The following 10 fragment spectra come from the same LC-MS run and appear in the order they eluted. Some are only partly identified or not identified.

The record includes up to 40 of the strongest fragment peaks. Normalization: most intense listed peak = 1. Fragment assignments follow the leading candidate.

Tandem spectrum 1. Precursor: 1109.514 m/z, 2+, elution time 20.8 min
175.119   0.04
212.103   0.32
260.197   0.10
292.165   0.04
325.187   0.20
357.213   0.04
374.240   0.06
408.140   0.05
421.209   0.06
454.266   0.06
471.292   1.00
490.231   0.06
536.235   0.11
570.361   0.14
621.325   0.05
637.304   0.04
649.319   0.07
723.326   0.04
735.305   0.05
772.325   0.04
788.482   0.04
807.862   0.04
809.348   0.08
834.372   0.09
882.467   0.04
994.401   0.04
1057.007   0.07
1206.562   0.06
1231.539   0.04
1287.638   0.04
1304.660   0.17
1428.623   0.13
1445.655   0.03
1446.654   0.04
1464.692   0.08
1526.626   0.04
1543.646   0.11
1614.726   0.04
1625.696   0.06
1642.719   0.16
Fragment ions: y2 +IK at 260.197, y3 +N at 374.240, y4 +P at 471.292, y5 +V at 570.361, b2 +KY at 292.165, b3 +E at 421.209, b4 +D at 536.235, b5 +I at 649.319, b6 +C(+57.02) at 809.348, b10 at 1231.539, y3-NH3 at 357.213, y4-NH3 at 454.266, a5 at 621.325, int(PN) at 212.103, int(PNI) at 325.187, int(YED) at 408.140
Best match: KYEDIC(+57.02)PSTHNM(+57.02)DVPNIK 0.65 / KYEDIC(+57.02)PSTH(+57.02)NMDVPNIK 0.05
Observed mass: 2217.013 Da

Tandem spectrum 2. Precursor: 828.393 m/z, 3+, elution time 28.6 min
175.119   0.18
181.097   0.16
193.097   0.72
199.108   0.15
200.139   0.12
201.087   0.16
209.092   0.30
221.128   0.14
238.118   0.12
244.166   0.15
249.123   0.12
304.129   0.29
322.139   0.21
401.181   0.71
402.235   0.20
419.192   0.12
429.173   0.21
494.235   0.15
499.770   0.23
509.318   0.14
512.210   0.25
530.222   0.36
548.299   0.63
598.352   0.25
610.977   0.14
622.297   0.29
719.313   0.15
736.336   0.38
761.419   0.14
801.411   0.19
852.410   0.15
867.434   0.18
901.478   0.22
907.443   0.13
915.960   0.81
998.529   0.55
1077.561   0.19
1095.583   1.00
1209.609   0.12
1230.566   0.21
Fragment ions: nothing assigned
Best match: no reliable match
Observed mass: 2482.157 Da

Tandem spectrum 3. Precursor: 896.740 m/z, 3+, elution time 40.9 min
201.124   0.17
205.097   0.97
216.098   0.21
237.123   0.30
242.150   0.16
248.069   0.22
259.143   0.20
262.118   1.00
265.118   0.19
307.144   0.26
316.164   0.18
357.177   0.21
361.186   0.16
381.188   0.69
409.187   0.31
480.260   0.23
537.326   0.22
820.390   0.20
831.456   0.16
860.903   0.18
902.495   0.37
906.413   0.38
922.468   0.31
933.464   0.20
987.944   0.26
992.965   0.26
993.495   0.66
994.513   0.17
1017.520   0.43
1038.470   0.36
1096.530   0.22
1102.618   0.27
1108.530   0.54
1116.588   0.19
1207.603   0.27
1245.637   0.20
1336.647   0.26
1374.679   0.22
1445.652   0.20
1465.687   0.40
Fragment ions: nothing assigned
Best match: unknown
Observed mass: 2687.198 Da

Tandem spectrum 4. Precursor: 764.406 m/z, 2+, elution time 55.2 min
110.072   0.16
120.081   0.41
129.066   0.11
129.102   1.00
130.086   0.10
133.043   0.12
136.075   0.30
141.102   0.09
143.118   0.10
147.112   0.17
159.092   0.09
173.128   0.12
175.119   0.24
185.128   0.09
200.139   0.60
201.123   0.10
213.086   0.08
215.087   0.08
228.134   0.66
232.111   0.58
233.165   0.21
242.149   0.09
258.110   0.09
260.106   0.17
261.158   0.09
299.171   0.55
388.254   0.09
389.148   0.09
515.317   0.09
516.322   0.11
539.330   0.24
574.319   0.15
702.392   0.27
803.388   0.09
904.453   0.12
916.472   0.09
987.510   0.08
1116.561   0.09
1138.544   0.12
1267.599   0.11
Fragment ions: y1 +K at 147.112, y3 +LQ at 388.254, y5 +GE at 574.319, y7 +ND at 803.388, y8 +L at 916.472, y9 +A at 987.510, y10 +E at 1116.561, b2 +(+57.02)-VA at 228.134, b3 +A at 299.171, y1-NH3 at 130.086, a1 at 129.102, a2 at 200.139, int(AI) at 185.128, int(LQ) at 242.149
Best match: (+57.02)-VAAIEALNDGELQK 0.70
Observed mass: 1526.797 Da

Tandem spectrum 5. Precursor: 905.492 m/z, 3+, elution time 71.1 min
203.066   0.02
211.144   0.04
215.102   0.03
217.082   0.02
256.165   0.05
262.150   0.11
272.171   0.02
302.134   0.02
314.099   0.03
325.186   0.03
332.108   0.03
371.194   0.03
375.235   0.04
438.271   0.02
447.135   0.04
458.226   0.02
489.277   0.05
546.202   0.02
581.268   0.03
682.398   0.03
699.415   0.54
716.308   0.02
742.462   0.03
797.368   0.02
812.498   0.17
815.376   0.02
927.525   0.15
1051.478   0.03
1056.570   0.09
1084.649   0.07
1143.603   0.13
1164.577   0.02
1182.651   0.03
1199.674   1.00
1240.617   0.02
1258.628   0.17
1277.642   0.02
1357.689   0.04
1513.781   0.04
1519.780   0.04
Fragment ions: b3 +GVV at 256.165, b4 +D at 371.194, b5 +S at 458.226, b8 +EDL at 815.376, y10-H2O at 1199.674, b8-H2O at 797.368, int(VDS) at 302.134, int(DSE-H2O) at 314.099, int(PLN) at 325.186, int(DSE) at 332.108, int(LPLN) at 438.271, int(DSED) at 447.135
Best match: GVVDSEDLPLNISREMLQQSKILK with an M+2 precursor 0.55
Observed mass: 2713.454 Da (M+2 peak)

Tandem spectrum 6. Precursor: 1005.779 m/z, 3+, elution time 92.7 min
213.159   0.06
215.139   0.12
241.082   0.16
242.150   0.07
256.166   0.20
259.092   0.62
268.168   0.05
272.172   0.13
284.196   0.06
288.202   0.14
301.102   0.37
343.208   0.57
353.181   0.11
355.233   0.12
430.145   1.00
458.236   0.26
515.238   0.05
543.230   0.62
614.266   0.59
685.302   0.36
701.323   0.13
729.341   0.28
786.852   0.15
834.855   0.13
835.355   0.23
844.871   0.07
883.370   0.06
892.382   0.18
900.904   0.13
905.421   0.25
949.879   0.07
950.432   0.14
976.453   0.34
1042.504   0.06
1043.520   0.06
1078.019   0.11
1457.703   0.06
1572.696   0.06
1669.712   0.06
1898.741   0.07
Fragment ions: y2 +PR at 272.172, y3 +A at 343.208, y4 +D at 458.236, y7 +AGD at 701.323, y9 +GF at 905.421, y10 +A at 976.453, int(AVL) at 284.196
Best match: TMDDDTAVLVIDNGSGM(+15.99)C(+57.02)KAGFAGDDAPR 0.35 / TM(+15.99)DDDTAVLVIDNGSGMC(+57.02)KAGFAGDDAPR 0.20
Observed mass: 3014.315 Da

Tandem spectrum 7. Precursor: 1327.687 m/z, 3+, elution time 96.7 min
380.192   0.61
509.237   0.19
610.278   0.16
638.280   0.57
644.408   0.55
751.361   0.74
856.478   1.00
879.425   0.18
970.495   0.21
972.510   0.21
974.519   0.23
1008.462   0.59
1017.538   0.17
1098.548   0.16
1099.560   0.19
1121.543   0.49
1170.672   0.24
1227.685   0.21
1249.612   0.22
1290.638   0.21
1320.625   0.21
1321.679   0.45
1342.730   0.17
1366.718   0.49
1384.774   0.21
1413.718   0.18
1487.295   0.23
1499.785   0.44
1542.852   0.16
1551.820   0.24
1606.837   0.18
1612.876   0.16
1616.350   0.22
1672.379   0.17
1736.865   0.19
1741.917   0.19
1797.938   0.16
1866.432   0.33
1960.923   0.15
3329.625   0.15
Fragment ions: nothing assigned
Best match: not identified
Observed mass: 3980.039 Da

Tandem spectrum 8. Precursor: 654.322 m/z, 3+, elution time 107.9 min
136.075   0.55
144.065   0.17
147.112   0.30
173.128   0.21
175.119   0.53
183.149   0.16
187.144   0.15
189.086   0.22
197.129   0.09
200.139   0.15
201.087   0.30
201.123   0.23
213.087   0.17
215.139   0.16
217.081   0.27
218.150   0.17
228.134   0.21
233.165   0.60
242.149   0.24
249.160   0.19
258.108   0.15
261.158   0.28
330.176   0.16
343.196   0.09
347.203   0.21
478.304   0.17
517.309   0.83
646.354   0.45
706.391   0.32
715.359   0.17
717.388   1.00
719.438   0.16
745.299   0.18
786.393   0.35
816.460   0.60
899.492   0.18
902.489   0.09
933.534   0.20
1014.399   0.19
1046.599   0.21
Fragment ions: y1 +R at 175.119, y3 +AT at 347.203, y5 +GL at 517.309, y6 +E at 646.354, y7 +A at 717.388, y8 +V at 816.460, b2 +DT at 217.081, b7 at 745.299, y3-NH3 at 330.176, b10-H2O at 1014.399, a2 at 189.086, int(SL-CO) at 173.128, int(NI-CO) at 200.139, int(AE) at 201.087, int(SL) at 201.123, int(NI) at 228.134, int(GLA) at 242.149, int(AEG) at 258.108, int(GLAT) at 343.196
Best match: DTN(+0.98)GENIAESLVAEGLATR 0.75 / DTNGEN(+0.98)IAESLVAEGLATR 0.10
Source protein: Staphylococcal nuclease domain-containing protein 1 (SND1, Q7KZF4)
Protein positions: 117-135
Protein's organism: Homo sapiens
Observed mass: 1959.944 Da

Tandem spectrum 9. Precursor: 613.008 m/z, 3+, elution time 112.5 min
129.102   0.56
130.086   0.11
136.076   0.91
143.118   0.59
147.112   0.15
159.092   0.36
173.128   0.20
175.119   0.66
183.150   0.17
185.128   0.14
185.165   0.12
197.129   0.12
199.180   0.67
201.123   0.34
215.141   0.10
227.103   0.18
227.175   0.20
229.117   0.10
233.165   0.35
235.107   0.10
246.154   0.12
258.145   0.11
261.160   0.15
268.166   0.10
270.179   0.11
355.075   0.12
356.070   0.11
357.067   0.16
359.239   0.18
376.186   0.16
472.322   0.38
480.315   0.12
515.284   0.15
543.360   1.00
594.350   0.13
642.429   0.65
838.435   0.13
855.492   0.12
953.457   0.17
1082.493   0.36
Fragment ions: y1 +R at 175.119, y2 +A at 246.154, y3 +I at 359.239, y4 +I at 472.322, y5 +A at 543.360, y6 +V at 642.429, b2 +(+57.02)-LP at 268.166, b4 +IV at 480.315, b5 +N at 594.350, b7 +ED at 838.435, b8 +D at 953.457, b9 +E at 1082.493, a1 at 143.118, int(AI) at 185.128, int(II-CO) at 199.180, int(II) at 227.175
Best match: (+57.02)-LPIVNEDDELVAIIAR 0.70
Observed mass: 1836.002 Da

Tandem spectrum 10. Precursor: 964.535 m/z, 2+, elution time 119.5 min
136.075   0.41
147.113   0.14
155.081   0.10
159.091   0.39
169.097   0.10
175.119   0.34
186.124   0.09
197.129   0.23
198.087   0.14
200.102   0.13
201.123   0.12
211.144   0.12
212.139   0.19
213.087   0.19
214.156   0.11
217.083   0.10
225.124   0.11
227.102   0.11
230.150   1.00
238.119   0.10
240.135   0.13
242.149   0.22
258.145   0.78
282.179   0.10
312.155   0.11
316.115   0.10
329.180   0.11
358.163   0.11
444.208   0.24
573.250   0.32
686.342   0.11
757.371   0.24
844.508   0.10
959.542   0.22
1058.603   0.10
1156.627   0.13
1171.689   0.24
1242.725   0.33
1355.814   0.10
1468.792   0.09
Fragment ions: y1 +K at 147.113, y7 at 844.508, y8 +D at 959.542, y9 +V at 1058.603, y10 +L at 1171.689, y11 +A at 1242.725, y12 +L at 1355.814, b2 +(+57.02)-SL at 258.145, b3 +A at 329.180, b4 +D at 444.208, b5 +E at 573.250, b6 +L at 686.342, b7 +A at 757.371, b2-H2O at 240.135, a2 at 230.150, int(ADE) at 316.115, int(DEL) at 358.163
Best match: (+57.02)-SLADELALVDVLEDKLK 0.70
Observed mass: 1927.055 Da

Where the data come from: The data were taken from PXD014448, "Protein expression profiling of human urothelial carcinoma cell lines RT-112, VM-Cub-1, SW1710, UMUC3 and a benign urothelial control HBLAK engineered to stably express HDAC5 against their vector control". The sample originates from Homo sapiens. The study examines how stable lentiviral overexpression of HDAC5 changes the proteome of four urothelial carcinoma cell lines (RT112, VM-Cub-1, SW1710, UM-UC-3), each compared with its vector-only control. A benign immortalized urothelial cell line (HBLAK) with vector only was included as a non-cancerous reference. Conditions of this sample: strain: UM-UC-3; material: cultured cells; genotype: empty vector control; health: urothelial carcinoma; medium: DMEM GlutaMAX with 10% fetal calf serum. The digest was prepared with trypsin. Fragment spectra were generated by HCD and measured on Q Exactive.